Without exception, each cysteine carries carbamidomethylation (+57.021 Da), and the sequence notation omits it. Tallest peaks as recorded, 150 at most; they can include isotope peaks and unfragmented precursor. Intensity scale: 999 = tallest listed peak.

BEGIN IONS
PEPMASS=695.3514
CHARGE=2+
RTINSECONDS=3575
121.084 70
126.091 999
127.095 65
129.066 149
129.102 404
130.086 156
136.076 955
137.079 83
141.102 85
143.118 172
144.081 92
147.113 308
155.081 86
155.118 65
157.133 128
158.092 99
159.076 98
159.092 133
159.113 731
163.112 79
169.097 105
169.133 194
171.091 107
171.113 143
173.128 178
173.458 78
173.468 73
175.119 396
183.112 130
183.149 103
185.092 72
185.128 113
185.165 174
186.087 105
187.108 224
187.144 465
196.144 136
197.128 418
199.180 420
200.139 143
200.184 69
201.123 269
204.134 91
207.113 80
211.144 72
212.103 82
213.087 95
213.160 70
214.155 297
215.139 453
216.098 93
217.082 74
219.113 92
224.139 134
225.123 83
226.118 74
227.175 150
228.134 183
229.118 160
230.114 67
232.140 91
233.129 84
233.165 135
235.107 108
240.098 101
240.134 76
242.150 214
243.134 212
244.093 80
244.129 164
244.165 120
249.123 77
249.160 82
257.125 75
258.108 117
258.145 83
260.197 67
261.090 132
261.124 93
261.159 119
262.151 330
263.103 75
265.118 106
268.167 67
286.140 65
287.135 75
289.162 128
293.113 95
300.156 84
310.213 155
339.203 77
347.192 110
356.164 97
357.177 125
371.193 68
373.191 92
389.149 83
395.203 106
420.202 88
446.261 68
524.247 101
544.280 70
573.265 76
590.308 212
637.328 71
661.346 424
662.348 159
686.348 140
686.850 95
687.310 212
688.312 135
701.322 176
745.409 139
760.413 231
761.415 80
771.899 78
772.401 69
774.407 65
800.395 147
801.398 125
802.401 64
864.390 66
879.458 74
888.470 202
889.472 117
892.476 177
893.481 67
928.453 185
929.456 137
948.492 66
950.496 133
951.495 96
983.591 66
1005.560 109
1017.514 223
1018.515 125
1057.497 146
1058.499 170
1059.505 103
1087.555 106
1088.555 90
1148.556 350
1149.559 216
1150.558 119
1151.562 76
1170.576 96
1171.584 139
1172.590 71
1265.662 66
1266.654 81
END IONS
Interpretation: QLMEQVAGLMGGR, secure, 99%
Theoretical neutral mass: 1388.6904 Da; Precursor mass error: -1.6 ppm; Explained intensity: 24%; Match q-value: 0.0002
Assigned peaks:
661.346 → y7
175.119 → y1
1148.556 → y11
214.155 → a2
760.413 → y8
1017.514 → y10
1149.559 → y11 iso1
242.150 → b2
590.308 → y6
888.470 → y9
228.134 → internal VAG
662.348 → y7 iso1
800.395 → b7
686.348 → precursor-H2O^2
224.139 → b2-H2O
289.162 → y3
357.177 → internal EQV
1018.515 → y10 iso1
801.398 → b7 iso1
1150.558 → y11 iso2
889.472 → y9 iso1
158.092 → y1-NH3
356.164 → b3-NH3
686.850 → precursor-H2O^2 iso1
373.191 → b3
232.140 → y2
420.202 → y4
225.123 → b2-NH3
389.149 → internal MEQ
761.415 → y8 iso1
1151.562 → y11 iso3
772.401 → a7
802.401 → b7 iso2

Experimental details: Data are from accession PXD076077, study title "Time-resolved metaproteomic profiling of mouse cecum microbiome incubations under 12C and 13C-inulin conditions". Enzymatic digestion was performed using trypsin. Measured on Orbitrap Fusion (HCD).